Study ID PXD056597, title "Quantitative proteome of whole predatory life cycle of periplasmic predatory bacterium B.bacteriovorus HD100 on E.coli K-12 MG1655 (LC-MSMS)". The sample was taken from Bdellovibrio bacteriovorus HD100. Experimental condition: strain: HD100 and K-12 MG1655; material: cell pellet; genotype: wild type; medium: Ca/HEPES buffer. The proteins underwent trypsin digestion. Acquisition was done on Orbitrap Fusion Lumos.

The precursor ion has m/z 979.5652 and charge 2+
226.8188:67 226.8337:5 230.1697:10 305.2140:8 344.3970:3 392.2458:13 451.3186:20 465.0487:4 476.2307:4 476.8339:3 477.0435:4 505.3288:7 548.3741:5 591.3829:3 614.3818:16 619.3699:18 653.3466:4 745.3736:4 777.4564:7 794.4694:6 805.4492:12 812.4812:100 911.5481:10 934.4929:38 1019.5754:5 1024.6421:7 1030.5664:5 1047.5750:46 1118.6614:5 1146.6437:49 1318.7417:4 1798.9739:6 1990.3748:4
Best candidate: [TMTpro]-SLNWELVPTYK[TMTpro], confident
PTMs: a TMTpro tag on the N-terminus and a TMTpro tag on K11 | Mass error: -0.6 ppm | Backbone bonds with an ion: 9 of 10 | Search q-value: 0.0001 | Precursor neutral mass: 1957.116 Da | Order not fixed by the main ion series: P8-T9
Interpreted peaks: cleaved tag (305.21) | b1 (392.25) | y1 (451.32) | b2 (505.33) | y2 (614.38) | b3 (619.37) | a4 (777.46) | y4-18 (794.47) | b4 (805.45) | y4 (812.48) | y5 (911.55) | b5 (934.49) | a6 (1019.58) | y6 (1024.64) | b6 (1047.58) | b7 (1146.64)